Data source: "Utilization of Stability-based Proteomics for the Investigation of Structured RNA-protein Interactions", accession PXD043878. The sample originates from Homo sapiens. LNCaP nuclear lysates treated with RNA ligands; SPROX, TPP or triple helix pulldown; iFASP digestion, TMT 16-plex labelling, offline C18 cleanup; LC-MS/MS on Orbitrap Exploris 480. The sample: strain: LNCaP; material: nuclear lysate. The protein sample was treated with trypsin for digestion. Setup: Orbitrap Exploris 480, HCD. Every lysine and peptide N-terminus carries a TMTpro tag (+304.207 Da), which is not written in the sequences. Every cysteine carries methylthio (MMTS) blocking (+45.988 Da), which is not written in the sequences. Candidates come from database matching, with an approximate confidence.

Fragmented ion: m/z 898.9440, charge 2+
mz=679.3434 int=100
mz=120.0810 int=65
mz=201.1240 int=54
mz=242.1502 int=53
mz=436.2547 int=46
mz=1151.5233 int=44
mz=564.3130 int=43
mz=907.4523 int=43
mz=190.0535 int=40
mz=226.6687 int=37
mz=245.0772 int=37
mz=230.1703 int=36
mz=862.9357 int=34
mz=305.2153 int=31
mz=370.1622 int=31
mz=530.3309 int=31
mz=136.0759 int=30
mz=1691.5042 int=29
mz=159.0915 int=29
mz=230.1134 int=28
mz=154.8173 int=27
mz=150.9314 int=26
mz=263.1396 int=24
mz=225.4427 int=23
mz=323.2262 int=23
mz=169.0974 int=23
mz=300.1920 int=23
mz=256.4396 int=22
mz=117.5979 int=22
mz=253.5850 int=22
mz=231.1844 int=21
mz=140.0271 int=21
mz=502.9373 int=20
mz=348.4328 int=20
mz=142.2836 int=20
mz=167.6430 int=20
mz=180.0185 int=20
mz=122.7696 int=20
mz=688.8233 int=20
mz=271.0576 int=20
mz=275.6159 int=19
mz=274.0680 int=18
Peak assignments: 679.3434 [b3], 242.1502 [y2-H2O], 436.2547 [b1], 1151.5233 [b7], 564.3130 [b2], 907.4523 [b5], 305.2153 [whole tag]
Possible identities:
- MQDLDEDATLTQL 70%